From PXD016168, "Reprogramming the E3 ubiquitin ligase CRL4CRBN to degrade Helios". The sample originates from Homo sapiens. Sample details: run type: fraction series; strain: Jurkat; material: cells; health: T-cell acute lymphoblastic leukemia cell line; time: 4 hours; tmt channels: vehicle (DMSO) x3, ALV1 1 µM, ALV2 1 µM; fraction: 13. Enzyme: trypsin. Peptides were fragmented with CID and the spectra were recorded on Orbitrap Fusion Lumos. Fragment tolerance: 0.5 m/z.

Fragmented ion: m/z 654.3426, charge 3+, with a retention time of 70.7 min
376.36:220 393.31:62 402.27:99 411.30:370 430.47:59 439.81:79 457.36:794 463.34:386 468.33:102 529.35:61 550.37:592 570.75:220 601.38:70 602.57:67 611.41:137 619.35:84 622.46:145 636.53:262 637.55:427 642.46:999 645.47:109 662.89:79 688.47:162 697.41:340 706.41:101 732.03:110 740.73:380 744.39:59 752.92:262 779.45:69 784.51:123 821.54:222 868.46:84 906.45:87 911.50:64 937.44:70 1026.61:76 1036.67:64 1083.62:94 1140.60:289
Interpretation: [+229.1629]-GAVPWGNDGGPSSSSK[+229.1629]
Estimated probability: 99%
Modified residues: a TMT 6/10/11-plex tag on the N-terminus and a TMT 6/10/11-plex tag on K16
Calculated monoisotopic mass: 1960.0056 Da
Precursor mass error: +0.2 ppm
Share of listed intensity explained: 63%
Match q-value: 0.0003
Observed mass: 1960.006 Da
Fragment annotation: y_1 = 376.36; y_6++ = 411.30; y_7++ = 439.81; b_3 = 457.36; y_2 = 463.34; y_8++ = 468.33; y_3 = 550.37; b_10++ = 570.75; y_11++ = 611.41; b_11++ or y_4-H2O = 619.35; y_4 = 637.55; b_12++ = 662.89; b_13-H2O++ = 697.41; b_13++ or y_5-H2O = 706.41; y_13++ = 752.92; b_6-H2O = 779.45; b_15-H2O++ = 784.51; y_6 = 821.54; b_7 = 911.50; b_8 = 1026.61; b_9 = 1083.62; b_10 = 1140.60